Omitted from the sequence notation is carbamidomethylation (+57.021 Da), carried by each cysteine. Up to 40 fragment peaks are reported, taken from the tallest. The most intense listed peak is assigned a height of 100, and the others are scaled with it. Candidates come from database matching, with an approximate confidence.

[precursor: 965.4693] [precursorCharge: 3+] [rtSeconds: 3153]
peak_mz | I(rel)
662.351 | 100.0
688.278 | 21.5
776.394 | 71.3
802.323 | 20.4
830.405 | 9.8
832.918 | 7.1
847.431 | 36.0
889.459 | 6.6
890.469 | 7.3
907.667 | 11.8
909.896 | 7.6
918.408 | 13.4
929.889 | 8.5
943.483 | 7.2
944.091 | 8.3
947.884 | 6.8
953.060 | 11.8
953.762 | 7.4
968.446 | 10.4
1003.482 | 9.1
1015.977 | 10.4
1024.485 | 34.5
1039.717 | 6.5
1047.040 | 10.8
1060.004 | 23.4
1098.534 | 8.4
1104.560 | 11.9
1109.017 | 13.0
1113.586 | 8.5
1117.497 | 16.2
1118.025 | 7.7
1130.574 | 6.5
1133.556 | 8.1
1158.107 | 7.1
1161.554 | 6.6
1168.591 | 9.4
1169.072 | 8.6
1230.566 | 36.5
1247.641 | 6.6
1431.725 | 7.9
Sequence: NDDTLENPAFLGNTFDAVIANPPYSAK - 90%
Elemental formula: C129H192N32O44
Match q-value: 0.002
Precursor neutral mass: 2893.386 Da
Marked peaks:
y6: 662.351
b6: 688.278
y7: 776.394
b7: 802.323
y8-NH3: 830.405
y16^2: 832.918
y8: 847.431
y17^2: 889.459
y9-NH3: 943.483
y20^2: 1047.040
y11-NH3: 1113.586
y22^2: 1168.591
b11: 1230.566

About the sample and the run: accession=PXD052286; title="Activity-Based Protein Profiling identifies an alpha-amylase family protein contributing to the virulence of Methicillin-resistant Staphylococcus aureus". Species of origin: Staphylococcus aureus. Live cells labelled with biotinylated probes (2 µM) or DMSO, lysed in RIPA, streptavidin enrichment, on-bead trypsin digestion, C18 cleanup; nanoLC C18 60 min gradient, Orbitrap Exploris 480 DDA Top20; Proteome Discoverer 2.5. Recorded for this sample: strain: USA300 JE2; material: cells; medium: tryptic soy agar with 100 mM MgCl2; time: 24 h growth; extract: streptavidin enrichment of probe-labelled proteins. The proteins underwent trypsin digestion. Fragmentation = CID.